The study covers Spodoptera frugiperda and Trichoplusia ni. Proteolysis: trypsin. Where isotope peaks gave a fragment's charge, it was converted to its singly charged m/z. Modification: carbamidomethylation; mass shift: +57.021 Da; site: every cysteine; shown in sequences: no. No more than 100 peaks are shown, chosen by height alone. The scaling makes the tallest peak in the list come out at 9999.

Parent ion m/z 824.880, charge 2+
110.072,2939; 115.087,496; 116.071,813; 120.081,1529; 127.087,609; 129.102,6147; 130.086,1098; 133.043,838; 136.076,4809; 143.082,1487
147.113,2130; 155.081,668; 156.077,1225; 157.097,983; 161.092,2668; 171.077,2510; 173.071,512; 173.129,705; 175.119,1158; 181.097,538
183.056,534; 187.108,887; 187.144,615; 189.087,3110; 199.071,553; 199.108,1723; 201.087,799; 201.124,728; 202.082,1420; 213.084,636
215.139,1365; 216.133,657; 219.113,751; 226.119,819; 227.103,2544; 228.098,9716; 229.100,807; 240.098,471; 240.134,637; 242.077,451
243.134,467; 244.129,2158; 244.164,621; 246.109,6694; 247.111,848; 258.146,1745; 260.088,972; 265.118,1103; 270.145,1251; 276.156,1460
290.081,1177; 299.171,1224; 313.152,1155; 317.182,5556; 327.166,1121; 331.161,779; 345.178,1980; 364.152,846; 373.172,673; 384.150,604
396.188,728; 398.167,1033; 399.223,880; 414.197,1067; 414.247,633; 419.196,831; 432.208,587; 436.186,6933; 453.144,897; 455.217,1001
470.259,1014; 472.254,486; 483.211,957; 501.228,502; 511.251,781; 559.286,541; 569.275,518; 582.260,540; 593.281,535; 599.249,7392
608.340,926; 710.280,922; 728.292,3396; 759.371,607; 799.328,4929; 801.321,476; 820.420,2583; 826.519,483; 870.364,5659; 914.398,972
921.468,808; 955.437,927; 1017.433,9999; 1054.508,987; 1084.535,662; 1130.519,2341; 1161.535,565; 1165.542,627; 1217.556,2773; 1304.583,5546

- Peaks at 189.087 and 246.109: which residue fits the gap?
  Spacing 57.022 -> glycine (G), residue mass 57.021.

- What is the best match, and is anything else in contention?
  TSGVSSIFAAEYCEK
Estimated confidence: 0.99

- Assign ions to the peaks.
  y1 at 147.113, y2 at 276.156, y3 at 436.186, y4 at 599.249, y5 at 728.292, y6 at 799.328, y7 at 870.364, y8 at 1017.433, y9 at 1130.519, y10 at 1217.556, y11 at 1304.583, b2 at 189.087, b3 at 246.109, b4 at 345.178, b5 at 432.208, b10 at 921.468, y1-18 at 129.102, y1-17 at 130.086, y2-18 at 258.146, y5-18 at 710.280, b2-18 at 171.077, b3-18 at 228.098, b4-18 at 327.166, b5-18 at 414.197, b6-18 at 501.228, a2 at 161.092, a4 at 317.182, internal AA-28 at 115.087, internal AA at 143.082, internal GV at 157.097, internal SI-28 at 173.129, internal VS at 187.108, internal AE at 201.087, internal SI at 201.124, internal FA at 219.113, internal SGV-18 at 226.119, internal SGV at 244.129, internal CE at 290.081, internal SGVS at 331.161, internal AEY at 364.152, internal EYC at 453.144, F immonium at 120.081, C(cam) immonium at 133.043, Y immonium at 136.076, b3-18 M+1 at 229.100, b3 M+1 at 247.111